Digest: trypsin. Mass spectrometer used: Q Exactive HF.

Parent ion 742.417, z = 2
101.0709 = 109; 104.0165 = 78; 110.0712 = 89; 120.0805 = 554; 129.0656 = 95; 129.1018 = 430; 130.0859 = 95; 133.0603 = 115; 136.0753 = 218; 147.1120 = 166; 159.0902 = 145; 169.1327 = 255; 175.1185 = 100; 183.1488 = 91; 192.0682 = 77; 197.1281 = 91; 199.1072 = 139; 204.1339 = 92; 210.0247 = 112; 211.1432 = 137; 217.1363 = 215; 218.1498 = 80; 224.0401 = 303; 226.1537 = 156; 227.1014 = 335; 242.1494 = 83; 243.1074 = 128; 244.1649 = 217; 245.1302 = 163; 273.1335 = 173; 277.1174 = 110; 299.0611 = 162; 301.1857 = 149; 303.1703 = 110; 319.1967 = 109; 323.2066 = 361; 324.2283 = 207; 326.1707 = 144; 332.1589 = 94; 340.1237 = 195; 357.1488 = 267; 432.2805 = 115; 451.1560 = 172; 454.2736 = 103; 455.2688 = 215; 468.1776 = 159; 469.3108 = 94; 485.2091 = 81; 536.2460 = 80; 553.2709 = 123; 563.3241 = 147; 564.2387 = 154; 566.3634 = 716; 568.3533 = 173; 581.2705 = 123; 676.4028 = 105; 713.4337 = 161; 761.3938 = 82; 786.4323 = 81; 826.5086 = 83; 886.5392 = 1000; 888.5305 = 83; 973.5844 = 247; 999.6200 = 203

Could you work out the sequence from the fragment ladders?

Precursor record: m/z 742.417 | charge 2+ | neutral mass 1482.819 Da.

y series read C-terminus first; origin at water plus a proton (19.018):
y1 147.1120: +128.0942 = K
y2 218.1498: +71.0378 = A
y3 319.1967: +101.0469 = T
y4 432.2805: +113.0838 = L/I
y5 563.3241: +131.0436 = M
y6 676.4028: +113.0787 = L/I
y8 886.5392: +210.1364 = a gap consistent with L/I + P
y9 999.6200: +113.0808 = L/I
Gap from the last y ion to MH+: 484.21 = residues not identified by this step

b series from the N-terminal end, starting value H+ (1.007):
b? 129.0656: +128.0583 = a gap consistent with Q, or A + G
b? 243.1074: +114.0418 = N
b? 357.1488: +114.0414 = N
b? 485.2091: +128.0603 = Q

The steps fix [128.0583 Da]NNQL[210.1364 Da]LMLTAK, where a mass stands for residues that they leave open. Leu and Ile weigh the same, so both are written L.

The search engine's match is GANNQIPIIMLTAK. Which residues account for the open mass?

128.0583 = GA (calculated 128.059)
210.1364 = PI (calculated 210.137)
Total: 1482.823 Da calculated, 1482.819 Da from the precursor.

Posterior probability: 99%
Peak labels: 147.1120 y1; 218.1498 y2; 319.1967 y3; 432.2805 y4; 563.3241 y5; 676.4028 y6; 886.5392 y8; 999.6200 y9; 129.0656 b2; 243.1074 b3; 357.1488 b4; 485.2091 b5; 129.1018 y1-H2O; 130.0859 y1-NH3; 301.1857 y3-H2O; 340.1237 b4-NH3; 468.1776 b5-NH3; 581.2705 b6-NH3; 101.0709 a2; 324.2283 internal IPI; 455.2688 internal PIIM; 568.3533 internal PIIML